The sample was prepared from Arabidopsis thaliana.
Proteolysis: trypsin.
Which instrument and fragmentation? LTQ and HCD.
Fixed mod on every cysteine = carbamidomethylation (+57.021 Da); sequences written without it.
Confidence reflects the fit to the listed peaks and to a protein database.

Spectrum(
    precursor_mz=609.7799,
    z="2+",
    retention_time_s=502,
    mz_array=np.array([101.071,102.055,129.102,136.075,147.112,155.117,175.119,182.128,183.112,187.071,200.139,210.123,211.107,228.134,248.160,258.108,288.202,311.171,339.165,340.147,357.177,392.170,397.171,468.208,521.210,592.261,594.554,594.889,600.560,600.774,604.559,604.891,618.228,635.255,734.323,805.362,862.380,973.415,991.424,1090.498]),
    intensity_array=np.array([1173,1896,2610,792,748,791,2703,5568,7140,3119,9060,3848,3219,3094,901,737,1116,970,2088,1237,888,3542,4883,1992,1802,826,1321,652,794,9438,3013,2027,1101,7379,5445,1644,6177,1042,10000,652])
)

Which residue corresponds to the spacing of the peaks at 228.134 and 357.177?
The residue matching the gap of 129.043 is glutamate (E), residue mass 129.043.

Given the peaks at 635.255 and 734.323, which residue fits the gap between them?
It works out to 99.068, which fits valine (V) (residue mass 99.068).

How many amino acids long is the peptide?
It contains 11 residues.

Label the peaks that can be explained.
[(175.119, "y1"), (392.170, "y3"), (521.210, "y4"), (635.255, "y5"), (734.323, "y6"), (805.362, "y7"), (862.380, "y8"), (991.424, "y9"), (1090.498, "y10"), (228.134, "b2"), (357.177, "b3"), (618.228, "y5-NH3"), (973.415, "y9-H2O"), (210.123, "b2-H2O"), (211.107, "b2-NH3"), (339.165, "b3-H2O"), (340.147, "b3-NH3"), (397.171, "b4-NH3"), (468.208, "b5-NH3"), (101.071, "a1"), (200.139, "a2"), (600.774, "p-H2O^2"), (187.071, "int. EG"), (258.108, "int. EGA"), (102.055, "imm(E)")]

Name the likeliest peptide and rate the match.
* QVEGAVNEGCR (0.99)

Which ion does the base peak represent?
m/z 991.424 is assigned as y9, that is, the last 9 residues (EGAVNEGCR), charge 1+.